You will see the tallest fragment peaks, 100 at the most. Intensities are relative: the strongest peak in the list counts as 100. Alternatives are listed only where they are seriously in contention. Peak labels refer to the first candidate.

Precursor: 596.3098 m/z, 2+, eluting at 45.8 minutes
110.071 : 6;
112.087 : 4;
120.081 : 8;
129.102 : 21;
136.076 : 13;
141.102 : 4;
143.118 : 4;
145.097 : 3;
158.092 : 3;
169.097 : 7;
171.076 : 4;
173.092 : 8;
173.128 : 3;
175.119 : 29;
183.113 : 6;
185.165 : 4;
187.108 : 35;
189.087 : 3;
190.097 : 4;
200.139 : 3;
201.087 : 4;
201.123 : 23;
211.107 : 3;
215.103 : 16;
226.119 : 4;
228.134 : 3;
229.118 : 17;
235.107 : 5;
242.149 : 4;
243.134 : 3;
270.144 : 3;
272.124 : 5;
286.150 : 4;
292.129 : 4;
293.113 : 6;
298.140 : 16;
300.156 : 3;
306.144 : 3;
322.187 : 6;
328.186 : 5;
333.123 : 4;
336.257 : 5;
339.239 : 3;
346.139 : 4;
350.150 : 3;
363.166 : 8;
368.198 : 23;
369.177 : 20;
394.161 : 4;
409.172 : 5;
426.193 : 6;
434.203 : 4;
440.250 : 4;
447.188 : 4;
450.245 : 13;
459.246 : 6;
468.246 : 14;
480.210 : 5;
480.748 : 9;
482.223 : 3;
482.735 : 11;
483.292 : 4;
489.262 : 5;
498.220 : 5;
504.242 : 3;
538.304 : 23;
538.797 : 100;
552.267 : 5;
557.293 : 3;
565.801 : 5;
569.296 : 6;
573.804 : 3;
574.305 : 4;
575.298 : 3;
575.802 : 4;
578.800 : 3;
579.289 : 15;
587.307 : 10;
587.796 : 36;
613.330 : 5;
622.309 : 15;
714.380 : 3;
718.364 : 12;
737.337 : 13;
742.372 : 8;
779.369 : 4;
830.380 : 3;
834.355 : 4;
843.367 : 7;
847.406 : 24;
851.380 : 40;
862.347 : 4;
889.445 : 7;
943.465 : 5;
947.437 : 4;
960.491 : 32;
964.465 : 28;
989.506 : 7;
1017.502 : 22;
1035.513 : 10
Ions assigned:
112.087  immonium R-NH3
120.081  immonium F
158.092  y1-NH3
175.119  y1
187.108  a2
215.103  b2
243.134  internal LE
286.150  y2-NH3
328.186  b3
368.198  y5^2
450.245  y3
480.748  y7-NH3^2
489.262  y7^2
538.797  y8^2
579.289  y4
587.307  prec-H2O^2
587.796  prec-NH3^2
613.330  b5
714.380  a6
718.364  y5-NH3
742.372  b6
847.406  y6-NH3
889.445  b7
960.491  y7-NH3
989.506  a8
1017.502  b8
Best match: DVLEREFQR, confident, 99%
PTMs: none; Chemical formula: C51H82N16O17; Monoisotopic mass: 1190.6044 Da; Precursor mass error: +0.6 ppm; Cleavages seen: 8 of 8; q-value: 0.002; Protein match: AMP deaminase 2 (AMPD2, Q01433); Taxon: Homo sapiens; Measured neutral mass: 1190.605 Da

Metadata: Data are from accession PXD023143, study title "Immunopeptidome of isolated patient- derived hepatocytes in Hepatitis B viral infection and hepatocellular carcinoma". Sampled organism(s): Homo sapiens. The study maps HLA class I peptides presented by primary hepatocytes isolated from liver tissue of patients with HBV infection and/or hepatocellular carcinoma, to find HBV-derived and tumour-associated antigen peptides for immunotherapy. Hepatocytes from tumour-free and tumour tissues were isolated without perfusion, HLA-I complexes were immunoprecipitated, and the eluted peptides were identified by LC-MS/MS. Recorded for this sample: extract: HLA-I bound peptides (immunoprecipitation). The peptides were measured without protease digestion. MS/MS on Orbitrap Fusion Lumos, fragmentation by HCD.